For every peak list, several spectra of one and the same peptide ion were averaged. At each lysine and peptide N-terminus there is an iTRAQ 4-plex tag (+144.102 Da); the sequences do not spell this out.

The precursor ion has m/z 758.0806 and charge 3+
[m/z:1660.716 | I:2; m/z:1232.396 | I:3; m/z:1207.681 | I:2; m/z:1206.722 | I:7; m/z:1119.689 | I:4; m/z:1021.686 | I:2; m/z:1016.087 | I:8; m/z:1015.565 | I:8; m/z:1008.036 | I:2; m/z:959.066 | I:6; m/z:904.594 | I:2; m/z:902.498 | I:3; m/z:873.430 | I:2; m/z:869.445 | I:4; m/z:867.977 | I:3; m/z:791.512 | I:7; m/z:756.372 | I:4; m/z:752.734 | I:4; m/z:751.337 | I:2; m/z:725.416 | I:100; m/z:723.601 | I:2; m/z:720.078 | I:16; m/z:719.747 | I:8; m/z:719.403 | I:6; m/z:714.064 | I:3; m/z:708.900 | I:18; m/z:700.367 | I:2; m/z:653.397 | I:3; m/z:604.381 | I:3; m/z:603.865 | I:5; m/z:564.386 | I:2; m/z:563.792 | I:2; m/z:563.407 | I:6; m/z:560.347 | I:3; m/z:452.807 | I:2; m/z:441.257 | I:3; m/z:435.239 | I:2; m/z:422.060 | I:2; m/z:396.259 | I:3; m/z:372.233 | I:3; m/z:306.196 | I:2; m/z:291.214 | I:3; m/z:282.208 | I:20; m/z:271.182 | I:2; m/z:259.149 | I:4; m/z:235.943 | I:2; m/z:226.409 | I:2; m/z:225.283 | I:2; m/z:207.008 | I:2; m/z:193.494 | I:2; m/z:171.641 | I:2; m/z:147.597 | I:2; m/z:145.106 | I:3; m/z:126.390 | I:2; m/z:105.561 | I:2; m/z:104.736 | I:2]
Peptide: NIS(+79.97)NSNIVSTNLLDKK
Match confidence: 0.60
Alternatives: NISNS(+79.97)NIVSTNLLDKK (prob. 0.40)
The fragments leave the site open.
Assignments for the leading candidate:
725.42	p-98(3+)
282.21	y2(2+)
791.51	y4
1206.72	y8
563.41	y2
603.87	y8(2+)
259.15	b1
869.45	b7-98
1119.69	y7
756.37	b6-98
653.40	y9(2+)
291.21	y1
560.35	y7(2+)
145.11	whole tag
372.23	b2
396.26	y4(2+)
441.26	b3-98
904.59	y5
452.81	y5(2+)

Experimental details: The biological source of the sample is Plasmodium falciparum. Fragmentation type: HCD.